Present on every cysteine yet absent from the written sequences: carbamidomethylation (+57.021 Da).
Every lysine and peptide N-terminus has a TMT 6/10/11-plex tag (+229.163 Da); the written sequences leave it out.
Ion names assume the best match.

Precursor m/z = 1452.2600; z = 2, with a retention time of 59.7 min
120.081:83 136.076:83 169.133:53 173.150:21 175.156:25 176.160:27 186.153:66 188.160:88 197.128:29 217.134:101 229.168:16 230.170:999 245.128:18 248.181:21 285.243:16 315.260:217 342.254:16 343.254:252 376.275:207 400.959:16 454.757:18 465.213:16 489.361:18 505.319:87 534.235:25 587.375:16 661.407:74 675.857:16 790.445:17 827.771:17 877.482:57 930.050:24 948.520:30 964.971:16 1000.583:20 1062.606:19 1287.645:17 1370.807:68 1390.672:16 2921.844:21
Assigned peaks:
| m/z | ion |
|---|---|
| 376.275 | y1 +K |
| 505.319 | y2 +E |
| 661.407 | y4 +GV |
| 790.445 | y5 +E |
| 877.482 | y6 +S |
| 948.520 | y7 +A |
| 1370.807 | y11 |
| 343.254 | b1 +I |
| 587.375 | b3 +PF |
| 1287.645 | b9 |
| 315.260 | a1 |
| 169.133 | int. PV-CO |
| 197.128 | int. PV |
| 217.134 | int. PF-CO |
| 245.128 | int. PF |
| 465.213 | int. PFYG |
| 120.081 | Imm-F |
| 136.076 | Imm-Y |
| 230.170 | intact tag |
Match: IPFYGSYTEMDPVIIASEGVEK
Confidence: 90%
Close rivals: none found
Modifications: only the fixed ones
Elemental formula: C128[13C]8H209N25[15N]2O40S
Calculated monoisotopic mass: 2902.5080 Da
Mass error: -0.9 ppm
Observed mass: 2902.505 Da

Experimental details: organism=Mus musculus. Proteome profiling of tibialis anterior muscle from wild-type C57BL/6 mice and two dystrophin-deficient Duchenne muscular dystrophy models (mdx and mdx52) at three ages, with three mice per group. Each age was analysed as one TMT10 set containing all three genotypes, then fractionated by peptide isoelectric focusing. Experimental condition: strain: C57BL/6 background; material: tibialis anterior muscle; health: mixed: healthy and Duchenne muscular dystrophy models; time: 80 weeks of age; multiplexed genotypes: wild type, mdx, mdx52 (3 mice each); fraction: IEF fraction 21. enzyme=trypsin. Instrument used: Q Exactive. Fragmentation used: HCD.